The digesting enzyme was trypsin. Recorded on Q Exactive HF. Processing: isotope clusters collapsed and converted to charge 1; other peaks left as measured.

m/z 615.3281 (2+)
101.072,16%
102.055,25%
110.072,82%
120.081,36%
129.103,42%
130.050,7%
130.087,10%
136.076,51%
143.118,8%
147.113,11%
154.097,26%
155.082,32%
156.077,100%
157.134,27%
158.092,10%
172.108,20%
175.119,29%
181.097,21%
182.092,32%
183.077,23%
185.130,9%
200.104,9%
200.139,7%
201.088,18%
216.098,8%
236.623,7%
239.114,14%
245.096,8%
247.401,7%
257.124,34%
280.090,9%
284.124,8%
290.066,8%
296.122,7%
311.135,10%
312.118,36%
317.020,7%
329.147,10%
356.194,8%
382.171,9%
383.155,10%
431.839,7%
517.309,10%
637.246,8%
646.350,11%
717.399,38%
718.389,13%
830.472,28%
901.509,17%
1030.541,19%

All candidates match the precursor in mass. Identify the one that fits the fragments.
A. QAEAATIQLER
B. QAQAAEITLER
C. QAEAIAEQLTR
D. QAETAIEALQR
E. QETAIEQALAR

C, QAEAIAEQLTR.

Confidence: 99%
Fragment assignments:
y6	717.399
b3-NH3	312.118
b2-H2O	182.092
y1	175.119
y7	830.472
imm. E	102.055
b2-NH3	183.077
a2	172.108
y9	1030.541
y8	901.509
a1	101.072
y5	646.350
b4-NH3	383.155
b3	329.147
y1-NH3	158.092
y4	517.309
b3-H2O	311.135
b4-H2O	382.171
b2	200.104